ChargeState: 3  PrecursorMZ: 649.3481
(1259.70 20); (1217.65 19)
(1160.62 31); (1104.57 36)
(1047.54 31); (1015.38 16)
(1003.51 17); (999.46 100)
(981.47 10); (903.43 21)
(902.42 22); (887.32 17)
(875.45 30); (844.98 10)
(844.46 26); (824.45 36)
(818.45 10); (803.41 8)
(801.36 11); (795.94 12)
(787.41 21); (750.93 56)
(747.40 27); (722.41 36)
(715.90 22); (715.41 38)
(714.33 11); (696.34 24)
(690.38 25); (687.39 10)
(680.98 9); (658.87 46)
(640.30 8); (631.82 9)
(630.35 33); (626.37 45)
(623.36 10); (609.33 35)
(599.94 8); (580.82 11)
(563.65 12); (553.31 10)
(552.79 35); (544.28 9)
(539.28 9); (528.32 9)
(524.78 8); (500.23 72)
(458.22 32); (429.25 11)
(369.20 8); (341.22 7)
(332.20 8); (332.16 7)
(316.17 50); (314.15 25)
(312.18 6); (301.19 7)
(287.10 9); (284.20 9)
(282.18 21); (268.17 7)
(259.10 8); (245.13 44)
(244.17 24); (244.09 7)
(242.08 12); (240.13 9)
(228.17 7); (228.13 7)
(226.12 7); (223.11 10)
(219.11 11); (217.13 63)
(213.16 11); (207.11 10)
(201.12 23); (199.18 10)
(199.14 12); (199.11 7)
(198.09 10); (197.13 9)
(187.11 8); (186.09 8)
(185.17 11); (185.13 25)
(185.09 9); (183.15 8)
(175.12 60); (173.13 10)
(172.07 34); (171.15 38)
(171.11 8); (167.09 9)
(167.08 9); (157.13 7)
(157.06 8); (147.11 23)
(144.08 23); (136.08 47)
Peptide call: GGSPFAIVITQQH[Carbamidomethyl]QIHR
Est. probability: 55%
Not ruled out: GGSPFAIVITQQHQIH[Carbamidomethyl]R [20%]; none of these [25%]
The fragments leave the site open.
What each peak is under the best match: 175.12 y1 | 284.20 internal-AIV | 312.18 y2 | 314.15 internal-SPF-H2O | 316.17 internal-PFA | 332.16 internal-SPF | 332.20 internal-FAI | 429.25 internal-PFAI | 528.32 internal-PFAIV | 544.28 y8-NH3^2+ | 552.79 y8^2+ | 553.31 y4 | 609.33 y9^2+ | 658.87 y10^2+ | 715.41 y11^2+ | 747.40 y5 | 750.93 y12^2+ | 824.45 y13^2+ | 875.45 y6 | 1003.51 y7 | 1104.57 y8 | 1217.65 y9

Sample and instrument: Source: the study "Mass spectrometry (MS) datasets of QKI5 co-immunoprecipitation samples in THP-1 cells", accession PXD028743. The biological material was derived from Homo sapiens. Recorded for this sample: strain: THP-1; material: nuclear lysate; treatment: anti-QKI5 immunoprecipitation. For digestion, trypsin was used. Instrument: Q Exactive; fragmentation: HCD.